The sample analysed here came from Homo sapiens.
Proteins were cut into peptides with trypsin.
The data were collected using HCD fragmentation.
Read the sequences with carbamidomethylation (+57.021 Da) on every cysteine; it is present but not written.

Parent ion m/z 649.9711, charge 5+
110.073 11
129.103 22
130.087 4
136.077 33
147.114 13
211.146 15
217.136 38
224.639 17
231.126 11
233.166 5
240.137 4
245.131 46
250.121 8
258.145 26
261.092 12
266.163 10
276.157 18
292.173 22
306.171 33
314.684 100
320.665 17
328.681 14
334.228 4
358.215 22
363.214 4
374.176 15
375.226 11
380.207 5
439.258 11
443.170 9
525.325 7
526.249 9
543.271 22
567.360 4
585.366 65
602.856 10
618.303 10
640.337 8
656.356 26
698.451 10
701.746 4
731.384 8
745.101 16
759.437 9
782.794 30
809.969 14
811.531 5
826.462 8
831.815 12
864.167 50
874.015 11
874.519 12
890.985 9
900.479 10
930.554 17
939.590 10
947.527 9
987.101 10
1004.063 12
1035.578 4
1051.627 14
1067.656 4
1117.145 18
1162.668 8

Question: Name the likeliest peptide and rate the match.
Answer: KHNYLPFIMELLKTLAEHQQLIPLVEK (secure, 99%)

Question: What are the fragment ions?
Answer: 147.114 y1; 276.157 y2; 375.226 y3; 585.366 y5; 698.451 y6; 811.531 y7; 939.590 y8; 1067.656 y9; 602.856 y10^2; 759.437 y13^2; 809.969 y14^2; 874.015 y15^2; 930.554 y16^2; 987.101 y17^2; 1051.627 y18^2; 1117.145 y19^2; 745.101 y19^3; 782.794 y20^3; 831.815 y21^3; 864.167 y22^3; 266.163 b2; 380.207 b3; 543.271 b4; 656.356 b5; 328.681 b5^2; 900.479 b7; 129.103 y1-H2O; 130.087 y1-NH3; 258.145 y2-H2O; 567.360 y5-H2O; 525.325 y9-H2O^2; 526.249 b4-NH3; 211.146 LP internal; 217.136 PF-CO internal; 245.131 PF internal; 261.092 ME internal; 358.215 LPF internal; 374.176 IME internal; 439.258 PLVE internal; 618.303 PFIME internal; 731.384 PFIMEL internal; 110.073 imm. H; 136.077 imm. Y; 874.519 y15^2 isotope

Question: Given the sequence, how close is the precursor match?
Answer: Theoretical m/z 649.9682; mass error +4.5 ppm.

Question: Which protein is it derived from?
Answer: Ubiquitin carboxyl-terminal hydrolase isozyme L5 (UCHL5, Q9Y5K5), residues 289 to 315.

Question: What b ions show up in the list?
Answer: b2, b3, b4, b5 and b7.